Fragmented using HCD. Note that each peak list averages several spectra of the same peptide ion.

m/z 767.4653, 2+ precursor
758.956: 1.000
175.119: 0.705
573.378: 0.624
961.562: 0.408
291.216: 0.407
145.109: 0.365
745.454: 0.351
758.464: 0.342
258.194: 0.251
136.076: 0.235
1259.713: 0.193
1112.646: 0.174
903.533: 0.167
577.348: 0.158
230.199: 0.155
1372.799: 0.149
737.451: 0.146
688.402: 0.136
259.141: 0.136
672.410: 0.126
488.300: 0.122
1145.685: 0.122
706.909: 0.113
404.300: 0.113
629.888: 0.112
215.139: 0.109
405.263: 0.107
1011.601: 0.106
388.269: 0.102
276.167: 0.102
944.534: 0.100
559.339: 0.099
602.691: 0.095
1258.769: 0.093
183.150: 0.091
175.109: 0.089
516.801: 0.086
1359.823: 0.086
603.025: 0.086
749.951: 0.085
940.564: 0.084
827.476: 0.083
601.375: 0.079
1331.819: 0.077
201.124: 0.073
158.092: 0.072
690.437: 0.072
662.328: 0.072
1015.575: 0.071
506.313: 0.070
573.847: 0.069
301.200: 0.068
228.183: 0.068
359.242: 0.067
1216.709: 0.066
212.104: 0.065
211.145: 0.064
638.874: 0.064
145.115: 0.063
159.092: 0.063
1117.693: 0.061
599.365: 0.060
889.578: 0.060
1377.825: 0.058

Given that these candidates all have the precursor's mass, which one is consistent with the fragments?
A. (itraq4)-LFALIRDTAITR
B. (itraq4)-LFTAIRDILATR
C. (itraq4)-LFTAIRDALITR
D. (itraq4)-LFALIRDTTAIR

Best fit: C

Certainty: firm
Marked peaks:
175.119,y1
276.167,y2
573.378,y5
688.402,y6
638.874,y11^2
258.194,b1
405.263,b2
506.313,b3
577.348,b4
690.437,b5
961.562,b7
516.801,b8^2
1145.685,b9
1258.769,b10
629.888,b10^2
1359.823,b11
158.092,y1-NH3
259.141,y2-NH3
827.476,y7-NH3
940.564,y8-NH3
1011.601,y9-NH3
1112.646,y10-NH3
1259.713,y11-NH3
488.300,b3-H2O
559.339,b4-H2O
944.534,b7-NH3
1015.575,b8-NH3
230.199,a1
1117.693,a9
1331.819,a11
758.464,precursor-H2O^2
758.956,precursor-NH3^2
215.139,internal IT
145.109,whole tag